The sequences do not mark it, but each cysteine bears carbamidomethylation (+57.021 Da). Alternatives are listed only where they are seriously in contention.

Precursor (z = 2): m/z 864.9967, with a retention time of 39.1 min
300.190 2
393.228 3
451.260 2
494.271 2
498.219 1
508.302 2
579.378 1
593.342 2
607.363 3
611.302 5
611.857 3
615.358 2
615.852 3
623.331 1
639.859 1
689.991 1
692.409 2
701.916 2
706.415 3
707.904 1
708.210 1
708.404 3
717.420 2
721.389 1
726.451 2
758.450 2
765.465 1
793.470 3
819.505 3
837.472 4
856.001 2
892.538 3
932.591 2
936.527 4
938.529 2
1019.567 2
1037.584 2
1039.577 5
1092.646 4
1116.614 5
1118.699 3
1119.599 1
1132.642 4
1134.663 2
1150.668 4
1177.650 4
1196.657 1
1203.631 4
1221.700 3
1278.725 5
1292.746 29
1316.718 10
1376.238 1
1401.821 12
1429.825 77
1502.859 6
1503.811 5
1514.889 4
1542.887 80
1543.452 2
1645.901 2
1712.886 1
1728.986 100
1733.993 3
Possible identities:
* LLSHCLLVTLAAHLPA [high]
PTMs: only the fixed ones
Calculated mass: 1727.9756 Da
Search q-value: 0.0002
Source protein: Hemoglobin subunit alpha (HBA1, P69905)
Position in protein: 101-116
Protein's organism: Homo sapiens
Fragment assignments:
y3: 300.190
int. LAAH: 393.228
b4: 451.260
b5: 611.302
y12²⁺: 639.859
y7: 692.409
y13²⁺: 708.404
y8: 793.470
b7: 837.472
prec-H2O²⁺: 856.001
y9: 892.538
b8: 936.527
b9-H2O: 1019.567
b9: 1037.584
y11: 1118.699
b10-H2O: 1132.642
b10: 1150.668
b11: 1221.700
y12: 1278.725
b12: 1292.746
b13: 1429.825
a14: 1514.889
b14: 1542.887
prec: 1728.986

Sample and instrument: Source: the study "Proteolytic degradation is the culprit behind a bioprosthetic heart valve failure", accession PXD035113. The sample was sourced from Homo sapiens. The study asks which factors drive structural valve deterioration of bioprosthetic heart valves fixed with ethylene glycol diglycidyl ether (EGDE) instead of glutaraldehyde. Proteomes of EGDE-treated bioprosthetic valves explanted because of structural valve deterioration were compared with native aortic valves excised for calcific aortic valve disease. Digestion protease: trypsin. Which instrument? maXis.